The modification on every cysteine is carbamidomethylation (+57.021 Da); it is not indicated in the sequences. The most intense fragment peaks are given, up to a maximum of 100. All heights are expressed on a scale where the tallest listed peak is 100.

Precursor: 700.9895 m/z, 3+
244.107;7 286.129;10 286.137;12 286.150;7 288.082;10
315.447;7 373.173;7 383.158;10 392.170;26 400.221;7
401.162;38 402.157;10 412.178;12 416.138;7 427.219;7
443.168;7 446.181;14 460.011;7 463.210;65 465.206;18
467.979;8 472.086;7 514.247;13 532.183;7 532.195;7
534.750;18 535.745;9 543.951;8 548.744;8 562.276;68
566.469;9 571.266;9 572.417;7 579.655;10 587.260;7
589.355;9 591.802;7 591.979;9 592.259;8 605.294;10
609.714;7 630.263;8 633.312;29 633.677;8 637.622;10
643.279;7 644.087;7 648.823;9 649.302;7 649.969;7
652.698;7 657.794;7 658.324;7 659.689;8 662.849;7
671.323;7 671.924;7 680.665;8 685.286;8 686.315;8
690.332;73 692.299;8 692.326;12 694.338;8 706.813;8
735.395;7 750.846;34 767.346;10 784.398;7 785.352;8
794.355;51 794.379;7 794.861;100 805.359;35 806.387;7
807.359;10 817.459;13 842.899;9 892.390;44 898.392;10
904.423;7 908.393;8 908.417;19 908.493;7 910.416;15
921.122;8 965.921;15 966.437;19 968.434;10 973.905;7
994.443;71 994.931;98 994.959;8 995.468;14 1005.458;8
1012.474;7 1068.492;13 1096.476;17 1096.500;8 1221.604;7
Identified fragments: no ion series assigned
ID: not identified
Neutral mass: 2099.947 Da

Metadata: The origin of the sample is Homo sapiens. Recorded for this sample: strain: FreeStyle 293-F; material: cells; treatment: glucagon (1-29); dose: 1 µM; time: 10 min. The digestion used trypsin.